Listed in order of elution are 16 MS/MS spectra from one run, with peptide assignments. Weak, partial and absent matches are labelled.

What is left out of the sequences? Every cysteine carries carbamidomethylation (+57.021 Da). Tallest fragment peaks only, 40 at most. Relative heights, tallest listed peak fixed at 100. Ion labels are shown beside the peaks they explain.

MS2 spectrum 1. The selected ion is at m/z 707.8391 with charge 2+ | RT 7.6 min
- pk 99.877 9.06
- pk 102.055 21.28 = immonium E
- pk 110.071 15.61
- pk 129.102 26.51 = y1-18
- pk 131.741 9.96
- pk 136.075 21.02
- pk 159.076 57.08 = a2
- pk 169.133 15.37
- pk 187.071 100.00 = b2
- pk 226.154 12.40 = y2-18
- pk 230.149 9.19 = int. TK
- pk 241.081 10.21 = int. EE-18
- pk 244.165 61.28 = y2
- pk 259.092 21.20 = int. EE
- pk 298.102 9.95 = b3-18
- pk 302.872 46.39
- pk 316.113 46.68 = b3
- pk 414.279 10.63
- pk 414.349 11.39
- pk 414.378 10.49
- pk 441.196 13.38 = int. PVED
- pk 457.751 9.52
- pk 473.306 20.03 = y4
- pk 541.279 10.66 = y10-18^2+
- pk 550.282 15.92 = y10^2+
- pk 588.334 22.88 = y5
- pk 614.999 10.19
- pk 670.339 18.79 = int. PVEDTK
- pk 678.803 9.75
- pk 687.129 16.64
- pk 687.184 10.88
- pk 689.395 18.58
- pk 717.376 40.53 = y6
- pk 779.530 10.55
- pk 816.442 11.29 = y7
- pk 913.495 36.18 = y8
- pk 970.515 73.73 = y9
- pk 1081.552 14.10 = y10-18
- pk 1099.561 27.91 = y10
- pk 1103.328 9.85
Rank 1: DAEEGPVEDTKPK
Chance of being right: 0.99

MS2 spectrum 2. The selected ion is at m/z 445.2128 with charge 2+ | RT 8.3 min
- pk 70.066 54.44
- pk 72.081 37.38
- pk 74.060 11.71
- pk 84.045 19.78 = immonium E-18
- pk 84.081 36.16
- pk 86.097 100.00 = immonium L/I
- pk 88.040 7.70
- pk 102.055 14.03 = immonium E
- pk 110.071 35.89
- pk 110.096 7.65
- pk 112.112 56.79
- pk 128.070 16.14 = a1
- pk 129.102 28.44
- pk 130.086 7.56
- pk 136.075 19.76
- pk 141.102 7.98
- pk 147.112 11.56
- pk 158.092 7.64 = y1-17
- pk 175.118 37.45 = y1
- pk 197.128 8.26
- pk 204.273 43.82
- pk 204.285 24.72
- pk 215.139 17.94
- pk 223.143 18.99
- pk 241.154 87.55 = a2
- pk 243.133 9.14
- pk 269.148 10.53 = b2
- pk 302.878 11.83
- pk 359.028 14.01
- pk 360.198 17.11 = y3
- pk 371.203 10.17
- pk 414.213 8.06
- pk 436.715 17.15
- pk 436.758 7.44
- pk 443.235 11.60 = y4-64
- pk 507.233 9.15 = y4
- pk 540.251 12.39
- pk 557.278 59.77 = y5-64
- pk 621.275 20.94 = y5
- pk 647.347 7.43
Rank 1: [Delta:H(2)C(2)]-ELNM[Oxidation]GQR
Chance of being right: 0.60

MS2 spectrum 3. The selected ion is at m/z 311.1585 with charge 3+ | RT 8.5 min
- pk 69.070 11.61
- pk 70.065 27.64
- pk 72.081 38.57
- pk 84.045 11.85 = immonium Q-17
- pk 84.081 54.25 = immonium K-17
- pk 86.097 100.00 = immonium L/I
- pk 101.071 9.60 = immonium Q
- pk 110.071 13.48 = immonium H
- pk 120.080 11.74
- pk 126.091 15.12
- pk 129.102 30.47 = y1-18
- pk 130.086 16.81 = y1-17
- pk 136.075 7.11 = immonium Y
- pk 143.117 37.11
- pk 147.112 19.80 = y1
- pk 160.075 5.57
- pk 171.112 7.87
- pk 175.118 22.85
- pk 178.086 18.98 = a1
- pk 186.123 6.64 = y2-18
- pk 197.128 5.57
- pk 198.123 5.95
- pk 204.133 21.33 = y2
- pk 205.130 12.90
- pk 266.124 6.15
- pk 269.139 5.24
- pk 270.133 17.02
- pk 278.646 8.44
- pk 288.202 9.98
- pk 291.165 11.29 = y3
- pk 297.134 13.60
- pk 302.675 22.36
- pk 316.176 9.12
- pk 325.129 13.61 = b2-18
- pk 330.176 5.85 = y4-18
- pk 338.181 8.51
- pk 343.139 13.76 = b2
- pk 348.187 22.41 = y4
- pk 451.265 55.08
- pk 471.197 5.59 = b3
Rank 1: [Acetyl]-YHQIGSGK
Chance of being right: 0.85

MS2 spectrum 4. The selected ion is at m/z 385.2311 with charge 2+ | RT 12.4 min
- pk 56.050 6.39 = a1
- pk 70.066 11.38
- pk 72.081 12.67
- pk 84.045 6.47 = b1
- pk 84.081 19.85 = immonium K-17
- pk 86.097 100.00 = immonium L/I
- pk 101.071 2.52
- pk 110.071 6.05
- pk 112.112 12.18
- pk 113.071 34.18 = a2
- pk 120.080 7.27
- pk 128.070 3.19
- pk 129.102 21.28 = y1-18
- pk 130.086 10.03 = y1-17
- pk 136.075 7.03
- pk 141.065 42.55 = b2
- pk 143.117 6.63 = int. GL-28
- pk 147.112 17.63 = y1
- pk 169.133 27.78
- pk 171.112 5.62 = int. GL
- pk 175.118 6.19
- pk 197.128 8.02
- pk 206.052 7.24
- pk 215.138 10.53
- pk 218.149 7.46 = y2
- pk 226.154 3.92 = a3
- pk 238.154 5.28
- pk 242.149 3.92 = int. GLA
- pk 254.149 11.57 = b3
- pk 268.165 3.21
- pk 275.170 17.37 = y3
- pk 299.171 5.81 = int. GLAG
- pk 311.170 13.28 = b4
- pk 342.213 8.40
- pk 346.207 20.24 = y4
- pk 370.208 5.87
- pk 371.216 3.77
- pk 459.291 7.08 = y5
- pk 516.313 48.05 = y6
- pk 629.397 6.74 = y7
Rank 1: [Delta:H(2)C(2)]-GGLGLAGAK
Chance of being right: 0.90

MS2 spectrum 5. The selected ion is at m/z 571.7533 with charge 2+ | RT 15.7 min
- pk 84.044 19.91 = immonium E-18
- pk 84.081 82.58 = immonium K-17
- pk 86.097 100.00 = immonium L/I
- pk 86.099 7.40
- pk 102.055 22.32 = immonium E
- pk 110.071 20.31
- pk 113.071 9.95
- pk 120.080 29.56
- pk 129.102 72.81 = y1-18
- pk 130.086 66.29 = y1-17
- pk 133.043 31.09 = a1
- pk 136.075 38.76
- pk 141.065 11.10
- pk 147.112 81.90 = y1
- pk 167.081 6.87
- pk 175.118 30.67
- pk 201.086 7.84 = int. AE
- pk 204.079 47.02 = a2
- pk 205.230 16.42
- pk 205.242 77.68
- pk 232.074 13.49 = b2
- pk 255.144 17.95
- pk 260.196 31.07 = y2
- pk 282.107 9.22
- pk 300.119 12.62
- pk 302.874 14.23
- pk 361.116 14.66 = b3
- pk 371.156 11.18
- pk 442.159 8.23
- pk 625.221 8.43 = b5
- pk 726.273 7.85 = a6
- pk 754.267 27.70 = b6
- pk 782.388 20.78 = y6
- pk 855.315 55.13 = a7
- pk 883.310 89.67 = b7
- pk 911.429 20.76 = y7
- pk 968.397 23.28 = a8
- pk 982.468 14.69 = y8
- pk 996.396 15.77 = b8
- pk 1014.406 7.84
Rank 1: CAELEEELK and a sodium ion in place of a proton (+21.982 Da), position not fixed by the fragments
Chance of being right: 0.90

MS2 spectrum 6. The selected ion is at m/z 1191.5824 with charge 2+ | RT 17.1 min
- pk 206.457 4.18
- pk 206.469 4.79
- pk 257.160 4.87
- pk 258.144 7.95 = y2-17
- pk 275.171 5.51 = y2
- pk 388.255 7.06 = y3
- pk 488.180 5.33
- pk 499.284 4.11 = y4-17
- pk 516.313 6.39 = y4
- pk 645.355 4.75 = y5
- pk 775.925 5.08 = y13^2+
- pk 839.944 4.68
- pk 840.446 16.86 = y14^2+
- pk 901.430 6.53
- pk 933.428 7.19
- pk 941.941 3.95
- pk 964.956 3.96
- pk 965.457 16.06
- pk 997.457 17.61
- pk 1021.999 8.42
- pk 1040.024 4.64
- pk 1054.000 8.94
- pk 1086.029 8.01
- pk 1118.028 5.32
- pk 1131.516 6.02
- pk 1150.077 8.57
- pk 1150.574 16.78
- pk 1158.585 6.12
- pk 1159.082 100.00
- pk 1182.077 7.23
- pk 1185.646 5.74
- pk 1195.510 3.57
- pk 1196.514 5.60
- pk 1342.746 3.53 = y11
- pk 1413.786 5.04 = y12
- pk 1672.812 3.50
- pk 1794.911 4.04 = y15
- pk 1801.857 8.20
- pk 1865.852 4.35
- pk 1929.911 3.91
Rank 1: QTMQVDEHARPQ[Deamidated]TTLEQLQK
Chance of being right: 0.85

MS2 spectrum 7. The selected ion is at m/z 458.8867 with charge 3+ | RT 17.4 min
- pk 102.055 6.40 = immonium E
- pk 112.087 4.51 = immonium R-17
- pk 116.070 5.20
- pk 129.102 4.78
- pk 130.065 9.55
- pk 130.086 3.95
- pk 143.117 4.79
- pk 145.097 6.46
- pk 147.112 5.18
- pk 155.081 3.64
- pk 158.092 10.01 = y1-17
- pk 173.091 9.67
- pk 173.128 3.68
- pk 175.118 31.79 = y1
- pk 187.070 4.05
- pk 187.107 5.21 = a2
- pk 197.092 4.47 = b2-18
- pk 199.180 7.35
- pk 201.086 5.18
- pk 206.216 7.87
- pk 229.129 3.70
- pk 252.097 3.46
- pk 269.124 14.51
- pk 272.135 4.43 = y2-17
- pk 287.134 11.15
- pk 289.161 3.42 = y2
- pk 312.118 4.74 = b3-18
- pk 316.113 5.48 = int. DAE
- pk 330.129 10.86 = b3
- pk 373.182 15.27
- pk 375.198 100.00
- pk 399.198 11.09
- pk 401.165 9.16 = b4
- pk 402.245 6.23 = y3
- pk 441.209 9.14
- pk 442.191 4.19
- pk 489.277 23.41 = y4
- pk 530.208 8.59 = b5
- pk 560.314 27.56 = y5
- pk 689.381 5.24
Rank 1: [Acetyl]-ATDAEADVASLNR
Chance of being right: 0.80

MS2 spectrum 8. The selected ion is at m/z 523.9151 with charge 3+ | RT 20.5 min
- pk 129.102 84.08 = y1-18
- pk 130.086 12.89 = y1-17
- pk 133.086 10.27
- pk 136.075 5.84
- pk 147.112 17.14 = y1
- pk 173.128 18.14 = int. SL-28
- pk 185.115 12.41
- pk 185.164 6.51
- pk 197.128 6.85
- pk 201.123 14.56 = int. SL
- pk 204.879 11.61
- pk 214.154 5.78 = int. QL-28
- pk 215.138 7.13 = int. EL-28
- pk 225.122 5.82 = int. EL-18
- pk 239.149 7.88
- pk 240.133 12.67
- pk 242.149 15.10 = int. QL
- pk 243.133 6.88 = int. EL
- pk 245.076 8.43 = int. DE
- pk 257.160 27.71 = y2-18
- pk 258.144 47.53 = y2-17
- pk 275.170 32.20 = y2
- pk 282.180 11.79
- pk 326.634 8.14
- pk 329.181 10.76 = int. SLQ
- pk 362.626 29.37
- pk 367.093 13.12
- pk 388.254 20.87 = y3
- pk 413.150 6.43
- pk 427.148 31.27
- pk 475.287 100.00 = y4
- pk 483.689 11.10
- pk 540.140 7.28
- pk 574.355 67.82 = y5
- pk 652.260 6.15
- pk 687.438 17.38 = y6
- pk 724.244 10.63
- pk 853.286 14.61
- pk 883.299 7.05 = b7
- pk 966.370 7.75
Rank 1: SKQLEDELVSLQK and an iron(III) ion in place of three protons (+52.911 Da), position not fixed by the fragments
Chance of being right: 0.90

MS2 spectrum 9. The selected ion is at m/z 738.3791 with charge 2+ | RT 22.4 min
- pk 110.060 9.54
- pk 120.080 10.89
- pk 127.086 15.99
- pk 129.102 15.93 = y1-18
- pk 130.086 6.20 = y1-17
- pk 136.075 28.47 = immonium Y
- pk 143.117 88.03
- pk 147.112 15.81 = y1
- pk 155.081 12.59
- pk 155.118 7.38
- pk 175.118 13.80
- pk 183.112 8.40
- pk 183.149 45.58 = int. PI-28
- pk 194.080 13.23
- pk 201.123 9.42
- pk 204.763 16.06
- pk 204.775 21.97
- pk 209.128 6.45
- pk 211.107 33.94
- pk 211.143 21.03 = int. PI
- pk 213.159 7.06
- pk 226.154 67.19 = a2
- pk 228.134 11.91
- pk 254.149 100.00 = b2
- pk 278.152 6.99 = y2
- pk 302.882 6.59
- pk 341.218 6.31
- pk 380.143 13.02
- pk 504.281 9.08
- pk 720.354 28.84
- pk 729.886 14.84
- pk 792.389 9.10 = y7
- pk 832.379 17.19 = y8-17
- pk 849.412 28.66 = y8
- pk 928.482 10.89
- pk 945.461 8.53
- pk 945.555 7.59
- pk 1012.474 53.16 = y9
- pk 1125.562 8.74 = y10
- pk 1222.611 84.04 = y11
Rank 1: [Delta:H(2)C(2)]-VQPIYGGTNEIMK
Chance of being right: 0.85

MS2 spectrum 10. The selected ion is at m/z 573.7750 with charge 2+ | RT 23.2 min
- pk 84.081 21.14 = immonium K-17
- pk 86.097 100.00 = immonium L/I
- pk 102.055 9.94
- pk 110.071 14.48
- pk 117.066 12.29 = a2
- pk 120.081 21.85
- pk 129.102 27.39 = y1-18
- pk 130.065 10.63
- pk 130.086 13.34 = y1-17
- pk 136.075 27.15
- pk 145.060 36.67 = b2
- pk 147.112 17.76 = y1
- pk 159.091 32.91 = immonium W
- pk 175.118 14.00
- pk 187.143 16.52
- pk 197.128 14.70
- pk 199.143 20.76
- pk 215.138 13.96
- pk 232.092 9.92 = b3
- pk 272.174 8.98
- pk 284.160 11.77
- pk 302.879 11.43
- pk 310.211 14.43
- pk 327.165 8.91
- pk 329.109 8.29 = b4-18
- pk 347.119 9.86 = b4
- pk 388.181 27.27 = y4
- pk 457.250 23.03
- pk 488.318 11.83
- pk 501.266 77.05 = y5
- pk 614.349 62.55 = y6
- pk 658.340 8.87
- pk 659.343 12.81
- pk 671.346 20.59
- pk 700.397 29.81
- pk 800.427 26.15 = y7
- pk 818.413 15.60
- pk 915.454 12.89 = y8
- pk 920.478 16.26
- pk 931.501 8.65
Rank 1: SGSDWILN[Ammonia-loss]GSK
Chance of being right: 0.70

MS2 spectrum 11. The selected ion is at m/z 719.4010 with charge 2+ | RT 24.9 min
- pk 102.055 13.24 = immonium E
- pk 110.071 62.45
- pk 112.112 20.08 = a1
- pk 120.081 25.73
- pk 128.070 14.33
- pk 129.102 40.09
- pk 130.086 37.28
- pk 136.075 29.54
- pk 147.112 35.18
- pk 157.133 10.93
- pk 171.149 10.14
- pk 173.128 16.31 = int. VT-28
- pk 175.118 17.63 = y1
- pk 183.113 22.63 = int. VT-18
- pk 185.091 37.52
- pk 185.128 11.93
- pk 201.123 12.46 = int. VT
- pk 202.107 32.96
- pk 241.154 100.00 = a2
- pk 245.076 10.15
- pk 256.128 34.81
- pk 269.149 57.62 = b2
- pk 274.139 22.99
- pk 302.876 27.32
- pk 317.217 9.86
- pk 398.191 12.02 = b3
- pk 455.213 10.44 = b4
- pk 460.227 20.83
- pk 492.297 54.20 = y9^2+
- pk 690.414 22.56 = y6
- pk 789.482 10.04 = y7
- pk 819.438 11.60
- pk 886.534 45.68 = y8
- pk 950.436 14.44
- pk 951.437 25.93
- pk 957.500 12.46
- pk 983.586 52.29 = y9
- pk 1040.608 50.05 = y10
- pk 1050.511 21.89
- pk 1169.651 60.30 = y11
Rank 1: [Delta:H(2)C(2)]-LEEGPPVTTVLTR
Chance of being right: 0.80

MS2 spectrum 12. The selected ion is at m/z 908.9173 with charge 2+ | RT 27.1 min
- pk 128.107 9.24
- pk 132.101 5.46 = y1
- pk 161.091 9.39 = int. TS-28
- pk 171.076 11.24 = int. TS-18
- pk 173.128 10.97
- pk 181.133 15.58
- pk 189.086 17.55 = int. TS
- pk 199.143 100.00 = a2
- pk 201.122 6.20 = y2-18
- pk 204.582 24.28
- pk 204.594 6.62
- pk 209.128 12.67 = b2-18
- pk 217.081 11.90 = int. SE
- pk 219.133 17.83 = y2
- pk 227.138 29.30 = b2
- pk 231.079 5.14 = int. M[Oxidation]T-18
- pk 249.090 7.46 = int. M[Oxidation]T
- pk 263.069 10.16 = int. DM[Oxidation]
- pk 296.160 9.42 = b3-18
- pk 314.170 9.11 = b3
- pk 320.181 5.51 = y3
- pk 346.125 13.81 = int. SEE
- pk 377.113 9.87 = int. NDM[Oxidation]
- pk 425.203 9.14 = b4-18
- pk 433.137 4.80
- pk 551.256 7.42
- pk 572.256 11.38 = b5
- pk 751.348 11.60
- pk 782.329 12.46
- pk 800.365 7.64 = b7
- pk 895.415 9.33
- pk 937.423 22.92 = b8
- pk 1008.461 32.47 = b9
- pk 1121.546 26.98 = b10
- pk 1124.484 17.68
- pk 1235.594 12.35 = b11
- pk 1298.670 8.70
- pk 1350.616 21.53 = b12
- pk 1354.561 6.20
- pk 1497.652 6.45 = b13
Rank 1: [Acetyl]-AISEELDHALNDM[Oxidation]TSI
Chance of being right: 0.80

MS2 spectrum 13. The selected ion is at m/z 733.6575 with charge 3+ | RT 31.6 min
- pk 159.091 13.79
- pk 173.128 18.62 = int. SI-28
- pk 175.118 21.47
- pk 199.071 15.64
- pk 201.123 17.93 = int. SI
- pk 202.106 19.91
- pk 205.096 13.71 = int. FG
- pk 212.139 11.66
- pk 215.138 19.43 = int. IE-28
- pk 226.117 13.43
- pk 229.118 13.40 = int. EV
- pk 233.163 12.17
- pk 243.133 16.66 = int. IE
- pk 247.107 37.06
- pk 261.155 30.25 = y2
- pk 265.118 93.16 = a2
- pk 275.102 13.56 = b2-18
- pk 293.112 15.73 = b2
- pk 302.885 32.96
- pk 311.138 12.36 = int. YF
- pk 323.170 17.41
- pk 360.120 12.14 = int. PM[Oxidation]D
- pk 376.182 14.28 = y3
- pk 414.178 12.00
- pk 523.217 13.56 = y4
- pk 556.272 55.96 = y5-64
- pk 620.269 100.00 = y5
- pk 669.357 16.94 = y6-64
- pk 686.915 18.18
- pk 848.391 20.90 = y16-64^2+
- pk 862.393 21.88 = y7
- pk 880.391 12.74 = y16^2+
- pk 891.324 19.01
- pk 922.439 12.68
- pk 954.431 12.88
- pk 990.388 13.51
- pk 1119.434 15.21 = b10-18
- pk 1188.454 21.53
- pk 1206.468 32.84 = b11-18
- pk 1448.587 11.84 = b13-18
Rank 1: EYFGGFGEVESIELPM[Oxidation]DNK + a sodium ion in place of a proton (+21.982 Da) (site open)
Chance of being right: 0.40

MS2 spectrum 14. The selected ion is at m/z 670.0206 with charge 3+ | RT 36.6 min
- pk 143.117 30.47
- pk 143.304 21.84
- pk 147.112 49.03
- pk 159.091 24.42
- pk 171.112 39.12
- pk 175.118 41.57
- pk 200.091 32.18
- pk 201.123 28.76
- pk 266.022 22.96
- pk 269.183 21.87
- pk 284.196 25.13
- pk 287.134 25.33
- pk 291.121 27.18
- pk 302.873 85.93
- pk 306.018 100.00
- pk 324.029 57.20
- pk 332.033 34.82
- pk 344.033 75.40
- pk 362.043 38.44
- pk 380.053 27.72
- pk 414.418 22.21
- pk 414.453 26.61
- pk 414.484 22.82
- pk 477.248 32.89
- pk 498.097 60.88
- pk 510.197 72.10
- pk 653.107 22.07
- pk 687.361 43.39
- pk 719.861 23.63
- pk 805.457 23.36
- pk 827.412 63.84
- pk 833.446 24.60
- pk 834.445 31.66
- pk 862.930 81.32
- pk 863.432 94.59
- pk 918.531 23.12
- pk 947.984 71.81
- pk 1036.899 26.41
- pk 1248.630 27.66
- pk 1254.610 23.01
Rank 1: no peptide assigned

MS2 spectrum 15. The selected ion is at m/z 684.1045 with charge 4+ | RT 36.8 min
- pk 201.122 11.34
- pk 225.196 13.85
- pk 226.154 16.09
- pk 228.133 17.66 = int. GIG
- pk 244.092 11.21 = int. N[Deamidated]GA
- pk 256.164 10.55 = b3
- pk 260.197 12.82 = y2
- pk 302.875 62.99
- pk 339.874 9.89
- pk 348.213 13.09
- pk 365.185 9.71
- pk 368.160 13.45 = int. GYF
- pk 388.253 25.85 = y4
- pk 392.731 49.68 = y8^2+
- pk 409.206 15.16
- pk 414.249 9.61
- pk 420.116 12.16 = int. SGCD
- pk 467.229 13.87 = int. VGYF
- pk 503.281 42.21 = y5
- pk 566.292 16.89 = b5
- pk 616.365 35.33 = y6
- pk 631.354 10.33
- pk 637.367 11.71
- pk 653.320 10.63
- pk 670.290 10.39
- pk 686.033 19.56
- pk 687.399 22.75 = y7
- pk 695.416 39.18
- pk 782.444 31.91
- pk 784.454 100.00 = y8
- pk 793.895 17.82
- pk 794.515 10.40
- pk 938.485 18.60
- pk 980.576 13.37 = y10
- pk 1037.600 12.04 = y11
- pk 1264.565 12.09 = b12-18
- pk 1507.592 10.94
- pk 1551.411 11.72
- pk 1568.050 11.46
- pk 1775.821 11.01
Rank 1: VVGYFVSGCDPTIMGIGPVPAIN[Deamidated]GALK
Chance of being right: 0.90

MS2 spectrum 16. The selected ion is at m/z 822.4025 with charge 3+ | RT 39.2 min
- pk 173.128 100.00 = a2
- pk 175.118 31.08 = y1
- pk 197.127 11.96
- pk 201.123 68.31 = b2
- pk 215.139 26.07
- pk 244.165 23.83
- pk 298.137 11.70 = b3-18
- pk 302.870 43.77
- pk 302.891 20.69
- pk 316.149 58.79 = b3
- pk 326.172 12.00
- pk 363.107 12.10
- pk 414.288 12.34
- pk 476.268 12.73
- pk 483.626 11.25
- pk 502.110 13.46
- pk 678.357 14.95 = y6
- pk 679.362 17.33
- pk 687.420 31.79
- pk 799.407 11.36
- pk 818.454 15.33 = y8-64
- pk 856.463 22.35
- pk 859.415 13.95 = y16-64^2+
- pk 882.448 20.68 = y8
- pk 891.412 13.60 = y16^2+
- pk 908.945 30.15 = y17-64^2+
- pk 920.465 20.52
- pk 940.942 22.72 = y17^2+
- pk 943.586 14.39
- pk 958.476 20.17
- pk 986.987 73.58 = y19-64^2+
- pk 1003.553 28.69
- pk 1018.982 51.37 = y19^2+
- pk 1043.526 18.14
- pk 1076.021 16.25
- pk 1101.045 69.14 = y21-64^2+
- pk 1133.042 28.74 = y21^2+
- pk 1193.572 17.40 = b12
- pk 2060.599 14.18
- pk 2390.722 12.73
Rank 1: TVDIGVVTAEDALNYGFSGVM[Oxidation]LR and a sodium ion in place of a proton (+21.982 Da), position not fixed by the fragments
Chance of being right: 0.40

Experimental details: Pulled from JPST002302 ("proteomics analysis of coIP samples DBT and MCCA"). Sample: Mus musculus. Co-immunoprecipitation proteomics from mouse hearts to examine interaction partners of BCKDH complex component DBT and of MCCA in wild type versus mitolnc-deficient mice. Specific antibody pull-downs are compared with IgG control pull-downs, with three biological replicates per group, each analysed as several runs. The sample: genotype: wild type; treatment: anti-MCCA antibody pull-down. Enzymatic digestion was performed using trypsin. For these measurements the instrument was Q Exactive and fragmentation was done by HCD.